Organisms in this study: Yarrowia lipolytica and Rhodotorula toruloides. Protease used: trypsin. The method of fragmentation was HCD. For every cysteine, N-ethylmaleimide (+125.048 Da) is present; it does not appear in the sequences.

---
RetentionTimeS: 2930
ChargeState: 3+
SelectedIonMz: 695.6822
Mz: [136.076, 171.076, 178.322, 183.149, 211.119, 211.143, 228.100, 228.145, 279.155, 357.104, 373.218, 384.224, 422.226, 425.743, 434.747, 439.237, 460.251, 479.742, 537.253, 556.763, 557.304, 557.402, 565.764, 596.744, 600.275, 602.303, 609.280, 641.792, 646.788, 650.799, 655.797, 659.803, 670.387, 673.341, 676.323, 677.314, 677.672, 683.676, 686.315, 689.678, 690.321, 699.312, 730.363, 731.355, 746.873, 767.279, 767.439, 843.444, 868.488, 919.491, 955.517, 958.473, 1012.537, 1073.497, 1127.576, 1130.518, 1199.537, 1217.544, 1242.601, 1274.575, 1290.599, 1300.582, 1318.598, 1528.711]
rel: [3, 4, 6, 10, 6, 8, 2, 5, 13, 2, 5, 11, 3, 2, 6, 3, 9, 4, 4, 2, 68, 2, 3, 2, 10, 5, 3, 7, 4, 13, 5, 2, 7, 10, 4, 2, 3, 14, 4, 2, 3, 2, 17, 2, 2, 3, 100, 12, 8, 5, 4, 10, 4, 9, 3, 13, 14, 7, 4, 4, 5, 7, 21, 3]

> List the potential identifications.
ARPNYAGLDDGSTPLPSPTR - 0.99

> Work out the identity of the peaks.
mz,ion
136.076,imm Y
183.149,int PL-CO
211.119,b2-NH3
211.143,int PL
228.145,b2
279.155,y5^2
373.218,y3
384.224,y7^2
422.226,b8^2
425.743,y8-H2O^2
434.747,y8^2
439.237,b4
460.251,y4
479.742,b9^2
537.253,b10^2
556.763,b11-H2O^2
557.304,y5
565.764,b11^2
600.275,b12-H2O^2
602.303,b5
609.280,b12^2
650.799,b13-H2O^2
659.803,b13^2
670.387,y6
673.341,b6
689.678,parent-H2O^3
730.363,b7
767.439,y7
843.444,b8
868.488,y8
955.517,y9
958.473,b9
1012.537,y10
1073.497,b10
1127.576,y11
1130.518,b11
1199.537,b12-H2O
1217.544,b12
1242.601,y12
1290.599,a13
1300.582,b13-H2O
1318.598,b13

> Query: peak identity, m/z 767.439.
The ion at m/z 767.439 is y7, corresponding to the last 7 residues (PLPSPTR), charge 1+.

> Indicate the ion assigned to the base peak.
The ion observed at m/z 767.439 is y7. It represents the last 7 residues (PLPSPTR), charge 1+.

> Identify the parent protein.
Histone deacetylase domain-domain containing protein (AAT19DRAFT_12362, A0A2T0AG33, Rhodotorula toruloides), residues 698 to 717; the same sequence is also encoded elsewhere (other genes: 1).

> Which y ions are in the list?
y3, y4, y5, y6, y7, y8, y9, y10, y11 and y12.